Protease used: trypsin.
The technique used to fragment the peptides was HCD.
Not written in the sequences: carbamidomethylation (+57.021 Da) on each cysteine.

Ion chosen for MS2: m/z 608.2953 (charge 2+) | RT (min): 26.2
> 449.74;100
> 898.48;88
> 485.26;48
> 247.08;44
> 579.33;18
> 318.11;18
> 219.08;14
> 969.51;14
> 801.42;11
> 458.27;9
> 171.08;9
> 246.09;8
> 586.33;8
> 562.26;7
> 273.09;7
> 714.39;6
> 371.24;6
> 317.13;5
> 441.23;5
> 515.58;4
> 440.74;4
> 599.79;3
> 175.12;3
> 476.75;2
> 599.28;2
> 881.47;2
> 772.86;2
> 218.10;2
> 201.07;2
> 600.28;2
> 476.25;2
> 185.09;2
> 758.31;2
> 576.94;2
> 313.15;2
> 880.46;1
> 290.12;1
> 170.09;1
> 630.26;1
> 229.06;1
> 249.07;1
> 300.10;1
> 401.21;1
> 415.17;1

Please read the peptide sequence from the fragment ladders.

Since the precursor at m/z 608.2953 has charge 2+, its neutral mass is 1214.576 Da.

y ions: C-terminus first, starting mass water plus a proton (19.018):
y1 175.12: +156.10 = R
y3 371.24: +196.12 = possibly P + V (order not shown)
y4 458.27: +87.03 = S
y5 586.33: +128.06 = Q
y6 714.39: +128.06 = Q
y7 801.42: +87.03 = S
y8 898.48: +97.06 = P
y9 969.51: +71.03 = A
Difference between MH+ and the last y ion: 246.07 = possibly D + M (order not shown)

Take a proton (1.007) as the start and read the b series from the N-terminus:
b2 247.08: +246.07 = possibly D + M (order not shown)
b3 318.11: +71.03 = A
b4 415.17: +97.06 = P
b6 630.26: +215.09 = possibly N + T, or Q + S (order not shown)
b7 758.31: +128.05 = Q

Sequence with mass gaps: [gap 246.07]APSQQS[gap 196.12]R.

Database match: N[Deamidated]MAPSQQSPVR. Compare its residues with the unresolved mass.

N[Deamidated]M weighs 246.067, for the gap of 246.07.
PV weighs 196.121, for the gap of 196.12.
Its calculated mass is 1214.571 Da, and the precursor gives 1214.576.

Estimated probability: 99%
Peak labels: y8²⁺ at 449.74, y8 at 898.48, y9²⁺ at 485.26, b2 at 247.08, b3 at 318.11, a2 at 219.08, y9 at 969.51, y7 at 801.42, y4 at 458.27, y5 at 586.33, y6 at 714.39, y3 at 371.24, y8-NH3²⁺ at 441.23, y8-H2O²⁺ at 440.74, y1 at 175.12, y9-NH3²⁺ at 476.75, precursor-H2O²⁺ at 599.28, y9-H2O²⁺ at 476.25, int PS at 185.09, b7 at 758.31, int PSQ at 313.15, y8-H2O at 880.46, a3 at 290.12, b6 at 630.26, b2-H2O at 229.06, b3-H2O at 300.10, y7²⁺ at 401.21, b4 at 415.17